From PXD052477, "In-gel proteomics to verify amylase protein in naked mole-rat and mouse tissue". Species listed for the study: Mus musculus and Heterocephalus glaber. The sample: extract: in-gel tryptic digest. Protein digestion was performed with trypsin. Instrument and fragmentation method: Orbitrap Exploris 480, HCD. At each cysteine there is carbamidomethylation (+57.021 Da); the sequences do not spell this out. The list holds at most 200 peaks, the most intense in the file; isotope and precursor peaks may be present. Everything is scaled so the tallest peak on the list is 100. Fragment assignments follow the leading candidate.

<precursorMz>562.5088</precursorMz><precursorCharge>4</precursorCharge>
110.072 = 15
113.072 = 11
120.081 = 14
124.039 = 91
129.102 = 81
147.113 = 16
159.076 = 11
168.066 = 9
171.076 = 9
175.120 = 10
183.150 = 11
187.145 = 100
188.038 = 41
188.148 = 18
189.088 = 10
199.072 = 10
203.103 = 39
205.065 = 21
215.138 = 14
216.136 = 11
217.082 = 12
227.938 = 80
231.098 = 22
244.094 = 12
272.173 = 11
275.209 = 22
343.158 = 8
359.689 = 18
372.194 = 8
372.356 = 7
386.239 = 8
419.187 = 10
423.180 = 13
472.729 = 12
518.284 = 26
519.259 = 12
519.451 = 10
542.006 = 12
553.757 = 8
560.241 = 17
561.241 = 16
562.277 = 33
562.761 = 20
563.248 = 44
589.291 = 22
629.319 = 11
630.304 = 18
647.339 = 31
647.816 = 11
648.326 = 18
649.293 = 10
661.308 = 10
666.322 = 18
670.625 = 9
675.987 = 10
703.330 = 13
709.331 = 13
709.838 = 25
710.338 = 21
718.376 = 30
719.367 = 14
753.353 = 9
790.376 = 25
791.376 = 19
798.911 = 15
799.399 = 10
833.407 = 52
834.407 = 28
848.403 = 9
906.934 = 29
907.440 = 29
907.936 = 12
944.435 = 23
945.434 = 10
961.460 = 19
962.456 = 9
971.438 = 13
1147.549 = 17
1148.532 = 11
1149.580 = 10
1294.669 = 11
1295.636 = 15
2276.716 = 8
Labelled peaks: 147.113 = y1+ | 275.209 = y2+ | 518.284 = y4+ | 647.339 = y5+ | 718.376 = y6+ | 359.689 = y6++ | 833.407 = y7+ | 961.460 = y8+ | 1147.549 = y10+ | 647.816 = y11++ | 798.911 = y14++ | 906.934 = y16++ | 971.438 = y17++ | 205.065 = b2+ | 129.102 = y1-H2O+ | 386.239 = y3-H2O+ | 629.319 = y5-H2O+ | 630.304 = y5-NH3+ | 944.435 = y8-NH3+ | 472.729 = y8-NH3++ | 790.376 = y14-NH3++ | 120.081 = imm(F) | 834.407 = y7+ isotope | 907.440 = y16++ isotope | 907.936 = y16++ 2nd isotope | 945.434 = y8-NH3+ isotope | 962.456 = y8+ isotope
Likeliest peptide: GM(ox)TESESSKFSVQDAENEKK
Assignment confidence: secure
PTMs: oxidation on M2
Error: +2.3 ppm
Bond coverage: 13 of 19
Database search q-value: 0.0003
Source protein: Zinc transporter ZIP10 (Slc39a10, Q6P5F6)
Protein positions: 42-61
Organism: Mus musculus
Neutral mass: 2246.006 Da
Residues the ladder does not order: G1-M2, S5-E6, S7-K9, S11-V12, N17-E18